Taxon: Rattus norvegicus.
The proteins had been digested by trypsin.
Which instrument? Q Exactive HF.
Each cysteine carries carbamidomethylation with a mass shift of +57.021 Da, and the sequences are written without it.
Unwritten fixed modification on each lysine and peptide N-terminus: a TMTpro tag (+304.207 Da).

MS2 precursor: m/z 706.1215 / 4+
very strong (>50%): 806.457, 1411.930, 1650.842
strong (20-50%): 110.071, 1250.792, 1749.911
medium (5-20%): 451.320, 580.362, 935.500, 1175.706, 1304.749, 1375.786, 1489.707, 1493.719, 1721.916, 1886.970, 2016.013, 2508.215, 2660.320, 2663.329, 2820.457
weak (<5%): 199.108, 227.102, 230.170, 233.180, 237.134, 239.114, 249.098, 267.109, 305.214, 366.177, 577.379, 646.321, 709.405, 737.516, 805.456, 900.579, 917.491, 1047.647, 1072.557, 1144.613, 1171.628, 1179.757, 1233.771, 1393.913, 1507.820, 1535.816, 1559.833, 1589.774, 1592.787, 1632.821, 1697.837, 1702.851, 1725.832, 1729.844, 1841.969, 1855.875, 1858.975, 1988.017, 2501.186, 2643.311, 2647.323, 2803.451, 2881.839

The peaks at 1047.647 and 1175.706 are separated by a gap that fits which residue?
Between the peaks lies a gap of 128.059, matching glutamine (Q), for which the residue mass is 128.059.

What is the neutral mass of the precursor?
Evaluating 4 × (m/z − 1.00728) gives 2820.457 Da.

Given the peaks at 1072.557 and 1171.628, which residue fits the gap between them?
Here the gap is 99.071, a match for valine (V) with its residue mass of 99.068.

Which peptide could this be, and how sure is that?
1. KYFQEACDVHEPEEK: 0.99

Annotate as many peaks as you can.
{"imm(H)": 110.071, "int(EP-CO)": 199.108, "int(EP)": 227.102, "int(VH)": 237.134, "int(HE-CO)": 239.114, "int(HE-H2O)": 249.098, "int(HE)": 267.109, "intact tag": 305.214, "int(VHE)": 366.177, "y1": 451.320, "y2": 580.362, "y3": 709.405, "b1": 737.516, "y4": 806.457, "b2": 900.579, "y5-H2O": 917.491, "y5": 935.500, "b3": 1047.647, "y6": 1072.557, "y7": 1171.628, "b4": 1175.706, "b5": 1304.749, "b6": 1375.786, "a7": 1507.820, "b7": 1535.816, "b8-H2O": 1632.821, "b8": 1650.842, "a9": 1721.916, "b9": 1749.911, "a10": 1858.975, "b10": 1886.970, "a11": 1988.017, "b11": 2016.013}

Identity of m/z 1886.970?
For m/z 1886.970, the assignment is b10: the first 10 residues (KYFQEACDVH), charge 1+.

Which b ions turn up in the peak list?
b1, b2, b3, b4, b5, b6, b7, b8, b9, b10 and b11.

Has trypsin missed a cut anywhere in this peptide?
1 skipped, after K1.